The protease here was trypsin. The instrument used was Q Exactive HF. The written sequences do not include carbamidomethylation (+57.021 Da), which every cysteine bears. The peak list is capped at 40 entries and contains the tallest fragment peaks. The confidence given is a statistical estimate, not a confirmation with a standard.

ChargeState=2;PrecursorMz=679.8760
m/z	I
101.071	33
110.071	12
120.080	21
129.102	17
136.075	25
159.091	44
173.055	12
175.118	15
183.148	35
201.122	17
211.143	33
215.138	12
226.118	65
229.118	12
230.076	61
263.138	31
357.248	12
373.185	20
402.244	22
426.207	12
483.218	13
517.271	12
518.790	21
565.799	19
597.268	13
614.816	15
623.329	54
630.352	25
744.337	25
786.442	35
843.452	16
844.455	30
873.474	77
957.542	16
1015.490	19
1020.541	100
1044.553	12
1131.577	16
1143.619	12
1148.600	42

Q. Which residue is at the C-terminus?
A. R (arginine).

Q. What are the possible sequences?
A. LPQFSGVLDQVR - 0.99

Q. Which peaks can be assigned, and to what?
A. {"y9": 1020.54, "y8": 873.47, "PQ internal": 226.12, "y11^2+": 623.33, "y10": 1148.60, "a2": 183.15, "y7": 786.44, "b2": 211.14, "imm(Q)": 101.07, "y5": 630.35, "y3": 402.24, "imm(F)": 120.08, "PQF internal": 373.19, "y10-18^2+": 565.80, "LD-28 internal": 201.12, "y10-17": 1131.58, "y1": 175.12, "y11-17^2+": 614.82, "LD internal": 229.12, "y4": 517.27}

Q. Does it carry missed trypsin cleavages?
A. No missed cleavages.